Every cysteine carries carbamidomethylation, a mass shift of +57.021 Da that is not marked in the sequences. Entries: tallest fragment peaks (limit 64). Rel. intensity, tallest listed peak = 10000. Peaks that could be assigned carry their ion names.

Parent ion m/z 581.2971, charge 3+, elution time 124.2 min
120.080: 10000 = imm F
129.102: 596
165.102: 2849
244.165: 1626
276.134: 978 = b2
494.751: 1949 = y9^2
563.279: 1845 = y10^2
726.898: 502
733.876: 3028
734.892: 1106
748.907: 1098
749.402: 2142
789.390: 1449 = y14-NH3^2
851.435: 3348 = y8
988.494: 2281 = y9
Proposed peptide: FQDLLHHGGFNVTTR (90%)
PTMs: none; Theoretical neutral mass: 1740.8696 Da; Error: -0.1 ppm; Share of listed intensity explained: 63%; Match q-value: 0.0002; From protein: Dual-specificity RNA methyltransferase RlmN (rlmN, Q88PK0); Location: 320-334; Precursor neutral mass: 1740.869 Da; Order taken from the database: F1-Q2, D3-L5, G8-R15

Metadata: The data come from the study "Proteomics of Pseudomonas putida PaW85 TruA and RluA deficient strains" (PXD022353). Sample organism: Pseudomonas putida KT2440. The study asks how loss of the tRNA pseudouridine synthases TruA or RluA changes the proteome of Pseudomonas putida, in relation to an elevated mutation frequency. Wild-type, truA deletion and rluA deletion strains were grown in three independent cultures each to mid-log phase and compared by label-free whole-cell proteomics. Cleaved with trypsin. Note that the instrument was LTQ Orbitrap XL.